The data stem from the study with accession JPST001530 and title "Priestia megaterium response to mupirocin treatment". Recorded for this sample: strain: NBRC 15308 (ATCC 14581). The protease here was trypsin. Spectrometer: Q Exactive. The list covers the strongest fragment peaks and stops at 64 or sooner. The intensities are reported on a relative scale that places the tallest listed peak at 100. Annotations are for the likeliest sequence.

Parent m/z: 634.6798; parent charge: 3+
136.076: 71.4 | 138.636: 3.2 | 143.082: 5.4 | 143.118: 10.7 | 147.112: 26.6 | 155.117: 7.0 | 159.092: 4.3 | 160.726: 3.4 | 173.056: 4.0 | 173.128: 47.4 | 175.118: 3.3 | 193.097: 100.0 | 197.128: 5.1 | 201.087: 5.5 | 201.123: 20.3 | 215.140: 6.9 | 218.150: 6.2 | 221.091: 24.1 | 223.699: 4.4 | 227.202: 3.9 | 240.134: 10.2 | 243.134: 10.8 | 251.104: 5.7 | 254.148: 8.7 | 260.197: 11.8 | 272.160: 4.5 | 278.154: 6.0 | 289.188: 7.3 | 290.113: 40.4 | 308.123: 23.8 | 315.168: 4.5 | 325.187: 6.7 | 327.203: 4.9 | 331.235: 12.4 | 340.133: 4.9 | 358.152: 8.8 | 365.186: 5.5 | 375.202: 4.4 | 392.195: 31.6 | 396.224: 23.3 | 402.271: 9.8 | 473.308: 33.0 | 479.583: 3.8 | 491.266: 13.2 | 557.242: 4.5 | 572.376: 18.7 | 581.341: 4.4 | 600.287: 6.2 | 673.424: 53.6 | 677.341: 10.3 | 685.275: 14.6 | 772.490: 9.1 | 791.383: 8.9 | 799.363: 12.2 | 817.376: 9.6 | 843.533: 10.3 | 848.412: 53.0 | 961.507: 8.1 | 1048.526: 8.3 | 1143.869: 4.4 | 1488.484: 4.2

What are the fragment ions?
m/z 673.424: y7
m/z 473.308: y5
m/z 147.112: y1
m/z 572.376: y6
m/z 331.235: y3
m/z 799.363: b8-H2O
m/z 260.197: y2
m/z 143.118: a2
m/z 843.533: y9
m/z 402.271: y4
m/z 817.376: b8
m/z 772.490: y8
m/z 254.148: int AVT-H2O
m/z 327.203: int AAAL
m/z 272.160: int AVT
m/z 557.242: b6-H2O

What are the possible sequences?
LGGTMDEILEAVTVAAALK 98%

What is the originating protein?
Alkylhydroperoxidase AhpD family core domain protein (BG04_5287, A0A0B6AR69), residues 74 to 92.

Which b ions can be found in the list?
b8.

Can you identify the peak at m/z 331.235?
mz=331.235; ion=y3; description=the last 3 residues (ALK), charge 1+